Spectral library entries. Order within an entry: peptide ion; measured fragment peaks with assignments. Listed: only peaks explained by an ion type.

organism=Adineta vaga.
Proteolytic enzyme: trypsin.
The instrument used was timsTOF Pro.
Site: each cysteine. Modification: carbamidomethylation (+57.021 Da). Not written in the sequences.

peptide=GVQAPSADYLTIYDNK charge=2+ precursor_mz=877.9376
```text
- 257.164	3.2 (a3+)
- 285.157	36.7 (b3+)
- 328.200	4.2 (a4+)
- 356.195	23.6 (b4+)
- 371.158	4.2 (int PSAD)
- 534.221	4.3 (int PSADY)
- 539.248	31.8 (y4+)
- 593.307	3.5 (b7-H2O+)
- 611.326	2.8 (b7+)
- 647.306	7.6 (int PSADYL)
- 652.327	6.7 (y5+)
- 753.375	18.9 (y6+)
- 790.885	15.6 (y14-H2O++)
- 866.458	10.7 (y7+)
- 868.939	4.2 (precursor-H2O++)
- 889.405	3.6 (b9+)
- 1029.534	8.8 (y8+)
- 1144.551	10.8 (y9+)
- 1198.621	2.7 (b12-H2O+)
- 1216.628	5.7 (b12+)
- 1302.618	7.1 (y11+)
- 1399.676	100.0 (y12+)
- 1470.711	30.1 (y13+)
- 1598.772	13.2 (y14+)
```
P(correct): 0.99

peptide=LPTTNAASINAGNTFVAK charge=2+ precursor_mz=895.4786
```text
- 317.215	1.3 (y3+)
- 464.287	1.1 (y4+)
- 485.235	1.3 (int PTTNA)
- 598.320	4.4 (b6+)
- 641.360	1.0 (a7+)
- 652.337	2.5 (b7-NH3+)
- 669.360	3.6 (b7+)
- 739.370	1.2 (b8-NH3+)
- 756.379	1.2 (b8+)
- 830.427	1.6 (y17-NH3++)
- 869.475	2.4 (b9+)
- 921.479	6.1 (y9+)
- 1034.557	3.2 (y10+)
- 1121.603	6.5 (y11+)
- 1192.632	2.0 (y12+)
- 1263.675	1.5 (y13+)
- 1308.662	1.6 (b14-H2O+)
- 1326.665	2.9 (b14+)
- 1461.757	1.8 (y15-NH3+)
- 1572.791	24.3 (b16+)
- 1658.844	2.3 (y17-H2O+)
- 1676.869	12.7 (y17+)
- 1789.947	100.0 (precursor+)
```
P(correct): 0.99